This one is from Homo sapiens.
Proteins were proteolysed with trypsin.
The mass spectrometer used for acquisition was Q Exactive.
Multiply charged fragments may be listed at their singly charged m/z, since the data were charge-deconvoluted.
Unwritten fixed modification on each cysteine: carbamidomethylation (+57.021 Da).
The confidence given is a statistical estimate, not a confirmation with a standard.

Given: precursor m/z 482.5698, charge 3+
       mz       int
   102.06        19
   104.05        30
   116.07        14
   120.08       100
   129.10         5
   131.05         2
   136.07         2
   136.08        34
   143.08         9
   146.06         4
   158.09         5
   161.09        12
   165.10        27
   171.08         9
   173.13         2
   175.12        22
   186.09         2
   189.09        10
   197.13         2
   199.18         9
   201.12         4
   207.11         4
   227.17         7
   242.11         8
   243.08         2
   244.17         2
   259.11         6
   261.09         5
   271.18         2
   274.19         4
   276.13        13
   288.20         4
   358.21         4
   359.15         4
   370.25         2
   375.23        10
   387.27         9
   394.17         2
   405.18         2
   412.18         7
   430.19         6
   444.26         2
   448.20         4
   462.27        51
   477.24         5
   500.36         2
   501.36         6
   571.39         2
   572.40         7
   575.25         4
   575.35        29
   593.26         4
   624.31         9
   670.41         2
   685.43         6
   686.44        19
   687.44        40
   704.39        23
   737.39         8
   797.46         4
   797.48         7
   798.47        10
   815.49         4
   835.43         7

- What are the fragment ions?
  175.12 [y_1] | 288.20 [y_2] | 375.23 [y_3] | 462.27 [y_4] | 575.35 [y_5] | 704.39 [y_6] | 835.43 [y_7] | 189.09 [b_2] | 448.20 [b_5] | 158.09 [y_1-NH3] | 271.18 [y_2-NH3] | 358.21 [y_3-NH3] | 444.26 [y_4-H2O] | 171.08 [b_2-H2O] | 359.15 [b_4-H2O] | 430.19 [b_5-H2O] | 593.26 [b_6-H2O] | 161.09 [a_2] | 173.13 [internal LS-CO] | 201.12 [internal LS] | 261.09 [internal ME] | 102.06 [imm. E] | 104.05 [imm. M] | 136.08 [imm. Y]

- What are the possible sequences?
  STSTAYMELSSLR
Confidence: 0.99

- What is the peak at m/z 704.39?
  For m/z 704.39, the assignment is y_6: the last 6 residues (ELSSLR), charge 1+.

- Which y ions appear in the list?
  y1, y2, y3, y4, y5, y6 and y7.

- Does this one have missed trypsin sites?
  No missed cleavages.

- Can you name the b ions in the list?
  b2 and b5.